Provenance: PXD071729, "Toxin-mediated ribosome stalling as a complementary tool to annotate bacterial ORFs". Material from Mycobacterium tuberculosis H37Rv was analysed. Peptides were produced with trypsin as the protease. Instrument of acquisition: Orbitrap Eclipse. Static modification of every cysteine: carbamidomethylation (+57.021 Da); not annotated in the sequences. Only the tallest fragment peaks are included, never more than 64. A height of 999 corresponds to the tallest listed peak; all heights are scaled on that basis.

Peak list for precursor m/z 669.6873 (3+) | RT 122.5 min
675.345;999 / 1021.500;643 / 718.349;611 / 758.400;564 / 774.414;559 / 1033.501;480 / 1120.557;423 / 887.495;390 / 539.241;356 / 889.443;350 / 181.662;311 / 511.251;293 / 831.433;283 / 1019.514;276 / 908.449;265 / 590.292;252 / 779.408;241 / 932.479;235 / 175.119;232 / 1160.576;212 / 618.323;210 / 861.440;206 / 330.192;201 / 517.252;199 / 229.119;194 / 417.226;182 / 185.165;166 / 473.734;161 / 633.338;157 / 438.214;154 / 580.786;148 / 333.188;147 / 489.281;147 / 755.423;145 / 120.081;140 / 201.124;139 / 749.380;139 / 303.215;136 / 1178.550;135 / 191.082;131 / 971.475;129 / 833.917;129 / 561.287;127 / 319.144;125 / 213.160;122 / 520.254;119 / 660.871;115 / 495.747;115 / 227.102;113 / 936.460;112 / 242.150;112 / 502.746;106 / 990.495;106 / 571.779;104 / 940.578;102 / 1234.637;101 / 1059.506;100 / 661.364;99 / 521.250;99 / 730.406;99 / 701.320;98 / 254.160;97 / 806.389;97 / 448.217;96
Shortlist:
1. HCQLPIGSAGVLVGETVNR | near certain
Mods: only the fixed ones
Calculated monoisotopic mass: 2006.0367 Da
Error: +1.7 ppm
Intensity explained: 36%
Backbone bonds with an ion: 9 of 18
Species: Mycobacterium tuberculosis
Observed mass: 2006.040 Da
Peak assignments: y1 (175.119); b8-H2O++ (438.214); b9-H2O++ (473.734); y4 (489.281); b10++ (511.251); b4 (539.241); y5 (618.323); y6 (675.345); b6 (749.380); y7 (774.414); y8 (887.495); b18-NH3++ (908.449); b10 (1021.500); b11 (1120.557)